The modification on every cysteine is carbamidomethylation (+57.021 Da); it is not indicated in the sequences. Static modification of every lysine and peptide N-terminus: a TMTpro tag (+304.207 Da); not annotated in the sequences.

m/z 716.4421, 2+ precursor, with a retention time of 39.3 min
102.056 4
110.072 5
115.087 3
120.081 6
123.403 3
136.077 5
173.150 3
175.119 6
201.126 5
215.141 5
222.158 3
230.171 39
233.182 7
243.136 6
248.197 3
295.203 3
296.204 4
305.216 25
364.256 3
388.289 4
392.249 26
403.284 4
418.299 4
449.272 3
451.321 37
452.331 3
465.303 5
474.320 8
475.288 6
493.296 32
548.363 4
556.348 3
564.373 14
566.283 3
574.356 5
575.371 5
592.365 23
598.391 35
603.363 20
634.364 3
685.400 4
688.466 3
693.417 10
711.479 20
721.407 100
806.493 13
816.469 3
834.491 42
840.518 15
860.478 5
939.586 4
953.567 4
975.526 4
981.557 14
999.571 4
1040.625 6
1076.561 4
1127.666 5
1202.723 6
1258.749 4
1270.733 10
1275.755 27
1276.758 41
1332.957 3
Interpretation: STVEIFK
How sure: almost certain, 99%
Monoisotopic mass: 1430.8630 Da; Intensity explained: 63%; Bond coverage: 6 of 6; Measured neutral mass: 1430.870 Da
Fragment annotation: 451.321 -> y1+, 598.391 -> y2+, 711.479 -> y3+, 840.518 -> y4+, 939.586 -> y5+, 1040.625 -> y6+, 392.249 -> b1+, 493.296 -> b2+, 592.365 -> b3+, 721.407 -> b4+, 834.491 -> b5+, 981.557 -> b6+, 475.288 -> b2-H2O+, 574.356 -> b3-H2O+, 364.256 -> a1+, 465.303 -> a2+, 564.373 -> a3+, 693.417 -> a4+, 806.493 -> a5+, 953.567 -> a6+, 201.126 -> int(TV), 215.141 -> int(EI-CO), 243.136 -> int(EI), 102.056 -> imm. E, 120.081 -> imm. F, 305.216 -> cleaved tag

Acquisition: The sample material stems from Mus musculus. Experimental condition: material: medial prefrontal cortex. Proteins were cut into peptides with trypsin. Tandem mass spectra were obtained on Orbitrap Fusion Lumos.